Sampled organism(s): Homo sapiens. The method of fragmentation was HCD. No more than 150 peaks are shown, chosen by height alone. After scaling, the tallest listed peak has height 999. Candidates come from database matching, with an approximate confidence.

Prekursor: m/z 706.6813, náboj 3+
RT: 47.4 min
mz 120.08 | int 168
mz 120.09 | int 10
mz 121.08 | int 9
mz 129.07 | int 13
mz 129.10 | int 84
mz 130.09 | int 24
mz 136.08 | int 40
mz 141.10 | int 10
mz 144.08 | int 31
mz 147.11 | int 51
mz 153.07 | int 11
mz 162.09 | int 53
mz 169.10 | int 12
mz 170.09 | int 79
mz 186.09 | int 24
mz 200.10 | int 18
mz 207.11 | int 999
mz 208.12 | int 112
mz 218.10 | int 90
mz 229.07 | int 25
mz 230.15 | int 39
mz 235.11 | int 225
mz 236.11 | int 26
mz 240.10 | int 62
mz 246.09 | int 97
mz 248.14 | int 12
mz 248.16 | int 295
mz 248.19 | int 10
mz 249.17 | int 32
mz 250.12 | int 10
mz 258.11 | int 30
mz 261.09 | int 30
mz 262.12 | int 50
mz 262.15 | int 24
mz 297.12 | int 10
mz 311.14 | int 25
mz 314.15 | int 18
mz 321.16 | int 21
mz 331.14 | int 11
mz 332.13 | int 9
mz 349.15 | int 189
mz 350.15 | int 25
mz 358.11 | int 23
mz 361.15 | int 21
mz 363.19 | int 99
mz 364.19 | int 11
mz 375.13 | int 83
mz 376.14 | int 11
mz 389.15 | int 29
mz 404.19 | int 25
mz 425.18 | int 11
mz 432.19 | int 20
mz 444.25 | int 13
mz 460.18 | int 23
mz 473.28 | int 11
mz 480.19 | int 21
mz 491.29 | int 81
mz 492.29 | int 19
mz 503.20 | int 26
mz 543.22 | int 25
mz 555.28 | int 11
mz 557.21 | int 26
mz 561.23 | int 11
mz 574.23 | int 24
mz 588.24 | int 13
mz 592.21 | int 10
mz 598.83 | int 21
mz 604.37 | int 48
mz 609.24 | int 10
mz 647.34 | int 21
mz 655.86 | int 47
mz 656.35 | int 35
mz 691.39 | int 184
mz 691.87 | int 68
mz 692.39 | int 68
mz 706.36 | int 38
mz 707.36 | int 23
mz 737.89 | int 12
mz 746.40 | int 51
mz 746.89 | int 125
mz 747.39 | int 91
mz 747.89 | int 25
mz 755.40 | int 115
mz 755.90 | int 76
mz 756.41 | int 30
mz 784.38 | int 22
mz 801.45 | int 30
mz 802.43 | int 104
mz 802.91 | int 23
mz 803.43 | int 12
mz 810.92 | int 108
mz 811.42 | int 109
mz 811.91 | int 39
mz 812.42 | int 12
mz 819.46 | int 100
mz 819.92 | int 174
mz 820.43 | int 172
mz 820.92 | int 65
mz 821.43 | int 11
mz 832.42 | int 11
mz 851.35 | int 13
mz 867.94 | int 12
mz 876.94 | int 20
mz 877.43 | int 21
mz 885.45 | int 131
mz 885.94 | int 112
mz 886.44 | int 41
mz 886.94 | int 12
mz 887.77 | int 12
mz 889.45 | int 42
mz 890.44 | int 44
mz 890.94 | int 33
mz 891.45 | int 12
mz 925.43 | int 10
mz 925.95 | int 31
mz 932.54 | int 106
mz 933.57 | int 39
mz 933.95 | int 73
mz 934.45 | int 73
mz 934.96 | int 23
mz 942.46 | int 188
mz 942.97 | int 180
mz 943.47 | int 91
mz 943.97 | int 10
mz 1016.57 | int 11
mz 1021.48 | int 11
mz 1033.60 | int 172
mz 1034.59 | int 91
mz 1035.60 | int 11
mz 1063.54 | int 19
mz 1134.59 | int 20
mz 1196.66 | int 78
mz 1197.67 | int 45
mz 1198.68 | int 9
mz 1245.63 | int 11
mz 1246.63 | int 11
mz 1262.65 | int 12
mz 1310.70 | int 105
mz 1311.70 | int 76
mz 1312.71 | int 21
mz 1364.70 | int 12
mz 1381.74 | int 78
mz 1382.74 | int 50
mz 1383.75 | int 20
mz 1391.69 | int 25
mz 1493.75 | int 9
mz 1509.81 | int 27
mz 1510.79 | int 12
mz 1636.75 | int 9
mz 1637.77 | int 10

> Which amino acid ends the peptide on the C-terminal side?
K = lysine.

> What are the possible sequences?
1. SFNMEQANYTIQSLKDTK, probability 0.99

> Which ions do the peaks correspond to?
imm. F 120.08, imm. F iso1 121.08, y1-H2O 129.10, y1-NH3 130.09, imm. Y 136.08, y1 147.11, int. AN 186.09, int. QA 200.10, a2 207.11, a2 iso1 208.12, int. NM-CO 218.10, y2-H2O 230.15, b2 235.11, b2 iso1 236.11, int. EQ-H2O 240.10, int. NM 246.09, y2 248.16, y2 iso1 249.17, int. EQ 258.11, int. ME 261.09, int. FN 262.12, int. QAN 314.15, a3 321.16, b3-H2O 331.14, b3-NH3 332.13, b3 349.15, b3 iso1 350.15, y3 363.19, y3 iso1 364.19, int. NME 375.13, int. NME iso1 376.14, int. MEQ 389.15, int. SLKD 444.25, y4-H2O 473.28, b4 480.19, y4 491.29, y4 iso1 492.29, int. NMEQ 503.20, b5-NH3 592.21, y10++ 598.83, y5 604.37, b5 609.24, y11-NH3++ 647.34, y11++ 655.86, y13-H2O++ 746.40, y13-NH3++ 746.89, y13-NH3++ iso1 747.39, y13-NH3++ iso2 747.89, y13++ 755.40, y13++ iso1 755.90, y13++ iso2 756.41, y7-H2O 801.45, y7-NH3 802.43, y14-H2O++ 810.92, y14-H2O++ iso1 811.42, y14-H2O++ iso2 811.91, y14-H2O++ iso3 812.42, y7 819.46, y14++ 819.92, y14++ iso1 820.43, y14++ iso2 820.92, y14++ iso3 821.43, y15++ 885.45, y15++ iso1 885.94, y15++ iso2 886.44, y15++ iso3 886.94, y8 932.54, y16-NH3++ 933.95, y16-NH3++ iso1 934.45, y16-NH3++ iso2 934.96, y16++ 942.46, y16++ iso1 942.97, y16++ iso2 943.47, y16++ iso3 943.97, y9-NH3 1016.57, y9 1033.60, y9 iso1 1034.59, y9 iso2 1035.60, y10 1196.66, y10 iso1 1197.67, y11 1310.70, y11 iso1 1311.70, y11 iso2 1312.71, y12-NH3 1364.70, y12 1381.74, y12 iso1 1382.74, y12 iso2 1383.75, y13 1509.81

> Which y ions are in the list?
y1, y2, y3, y4, y5, y7, y8, y9, y10, y11, y12, y13, y14, y15 and y16.

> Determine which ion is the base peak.
Identity of m/z 207.11: a2 - the first 2 residues (SF), charge 1+, minus CO.

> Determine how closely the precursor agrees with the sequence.
The calculated value is m/z 706.6772, and the resulting error is +5.7 ppm.

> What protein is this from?
Charged multivesicular body protein 5 (CHMP5, Q9NZZ3), residues 86 to 103.